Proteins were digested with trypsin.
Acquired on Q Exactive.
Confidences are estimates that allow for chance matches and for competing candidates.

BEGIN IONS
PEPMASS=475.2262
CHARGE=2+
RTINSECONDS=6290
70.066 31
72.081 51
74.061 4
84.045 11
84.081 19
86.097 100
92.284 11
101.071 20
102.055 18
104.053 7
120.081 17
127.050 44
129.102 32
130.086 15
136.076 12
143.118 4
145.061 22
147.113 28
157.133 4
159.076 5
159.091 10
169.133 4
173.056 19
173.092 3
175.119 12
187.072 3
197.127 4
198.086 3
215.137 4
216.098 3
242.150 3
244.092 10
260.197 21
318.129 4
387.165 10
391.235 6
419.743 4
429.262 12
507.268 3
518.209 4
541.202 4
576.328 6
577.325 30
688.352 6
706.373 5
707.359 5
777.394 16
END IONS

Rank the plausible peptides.
GDAEWMLK
Confidence in the match: confident, 99%

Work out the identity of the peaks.
y1 147.113, y2 260.197, y3 391.235, y4 577.325, y6 777.394, b2 173.056, b3 244.092, y1-H2O 129.102, y1-NH3 130.086, y5-H2O 688.352, b5-H2O 541.202, a2 145.061, a3 216.098, int. DA-CO 159.076, int. DA 187.072, int. WM 318.129, int. AEW 387.165, int. AEWM 518.209, E-H2O immonium 84.045, K-NH3 immonium 84.081, L/I immonium 86.097, E immonium 102.055, M immonium 104.053, W immonium 159.091

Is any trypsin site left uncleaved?
Missed sites: 0.

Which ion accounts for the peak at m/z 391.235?
m/z: 391.235 | Ion: y3 | Description: the last 3 residues (MLK), charge 1+

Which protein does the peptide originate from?
ABC cassette-containing protein (THAPSDRAFT_262083, B8C1A4, Thalassiosira pseudonana), residues 868 to 875.